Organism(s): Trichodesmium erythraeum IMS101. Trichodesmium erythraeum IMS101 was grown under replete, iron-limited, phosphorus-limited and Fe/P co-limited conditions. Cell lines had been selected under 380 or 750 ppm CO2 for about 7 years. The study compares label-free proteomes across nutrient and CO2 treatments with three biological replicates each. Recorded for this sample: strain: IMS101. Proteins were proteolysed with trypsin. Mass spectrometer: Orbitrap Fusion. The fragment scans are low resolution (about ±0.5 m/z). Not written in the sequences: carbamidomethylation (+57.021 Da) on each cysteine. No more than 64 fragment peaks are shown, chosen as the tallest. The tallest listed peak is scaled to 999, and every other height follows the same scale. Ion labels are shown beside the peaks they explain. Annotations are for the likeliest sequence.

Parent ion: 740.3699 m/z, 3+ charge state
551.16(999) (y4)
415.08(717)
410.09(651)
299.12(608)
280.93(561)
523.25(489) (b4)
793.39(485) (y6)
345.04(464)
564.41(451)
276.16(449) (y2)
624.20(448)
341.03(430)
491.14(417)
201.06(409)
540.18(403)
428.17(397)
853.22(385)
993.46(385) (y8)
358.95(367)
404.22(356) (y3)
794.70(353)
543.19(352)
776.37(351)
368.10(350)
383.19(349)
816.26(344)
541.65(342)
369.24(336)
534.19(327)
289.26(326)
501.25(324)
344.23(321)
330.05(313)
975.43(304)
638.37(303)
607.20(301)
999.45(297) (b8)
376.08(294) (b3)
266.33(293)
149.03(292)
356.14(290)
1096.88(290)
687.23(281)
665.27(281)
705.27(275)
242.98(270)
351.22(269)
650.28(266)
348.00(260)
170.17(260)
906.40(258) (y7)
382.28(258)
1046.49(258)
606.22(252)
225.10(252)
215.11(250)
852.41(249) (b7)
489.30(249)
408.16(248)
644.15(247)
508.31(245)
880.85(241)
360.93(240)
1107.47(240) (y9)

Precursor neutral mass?
2218.088 Da, which is the difference m/z − 1.00728 multiplied by 3.

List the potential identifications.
{"LM(+15.99)DFLDTFLNSLELFQEK": "99%"}

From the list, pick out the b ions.
b3, b4, b7 and b8.

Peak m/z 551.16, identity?
The peak at m/z 551.16 is the ion y4, which here means the last 4 residues (FQEK), charge 1+.